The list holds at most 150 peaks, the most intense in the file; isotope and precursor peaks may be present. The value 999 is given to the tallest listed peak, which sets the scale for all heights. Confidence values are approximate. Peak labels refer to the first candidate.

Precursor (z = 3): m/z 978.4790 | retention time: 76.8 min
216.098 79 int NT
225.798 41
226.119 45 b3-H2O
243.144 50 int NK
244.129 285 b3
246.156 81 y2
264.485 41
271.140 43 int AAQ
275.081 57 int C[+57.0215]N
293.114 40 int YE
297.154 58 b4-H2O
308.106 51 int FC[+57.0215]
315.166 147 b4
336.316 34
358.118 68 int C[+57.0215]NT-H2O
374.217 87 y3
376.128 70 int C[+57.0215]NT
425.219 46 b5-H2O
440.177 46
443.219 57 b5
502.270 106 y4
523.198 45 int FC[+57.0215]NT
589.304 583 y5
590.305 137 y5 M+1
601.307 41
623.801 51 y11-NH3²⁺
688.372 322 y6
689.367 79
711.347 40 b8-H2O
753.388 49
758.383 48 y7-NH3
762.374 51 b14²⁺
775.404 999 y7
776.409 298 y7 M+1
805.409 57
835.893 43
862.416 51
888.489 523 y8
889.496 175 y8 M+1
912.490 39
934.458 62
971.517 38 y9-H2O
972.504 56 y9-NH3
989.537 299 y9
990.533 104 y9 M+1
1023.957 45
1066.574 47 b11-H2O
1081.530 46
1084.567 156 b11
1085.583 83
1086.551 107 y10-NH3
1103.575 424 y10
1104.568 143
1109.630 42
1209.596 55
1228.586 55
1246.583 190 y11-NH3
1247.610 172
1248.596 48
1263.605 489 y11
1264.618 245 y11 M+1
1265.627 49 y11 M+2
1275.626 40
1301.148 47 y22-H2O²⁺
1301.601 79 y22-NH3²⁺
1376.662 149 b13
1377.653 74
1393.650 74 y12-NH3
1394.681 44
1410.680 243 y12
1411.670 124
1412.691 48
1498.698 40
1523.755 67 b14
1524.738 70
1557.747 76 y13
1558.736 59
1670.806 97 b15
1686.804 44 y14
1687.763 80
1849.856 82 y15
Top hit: TAAAQGTQNKLYEFFC[+57.0215]NTLSVSQQAR
Estimated probability: 0.99
Mods: carbamidomethylation on C16
Monoisotopic mass: 2932.4138 Da
Precursor error: +0.5 ppm
Protein's organism: Aspergillus brasiliensis
Measured neutral mass: 2932.415 Da
Residues the ladder does not order: T1-A3, G6-L11, A25-R26

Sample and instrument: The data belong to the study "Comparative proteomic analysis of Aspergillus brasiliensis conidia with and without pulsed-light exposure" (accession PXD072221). Species of origin: Aspergillus brasiliensis CBS 101740. Sample conditions: strain: CBS 101740; material: conidia; treatment: untreated control; dose: 0 J/cm2. The proteins were cleaved with trypsin. MS used: Q Exactive HF.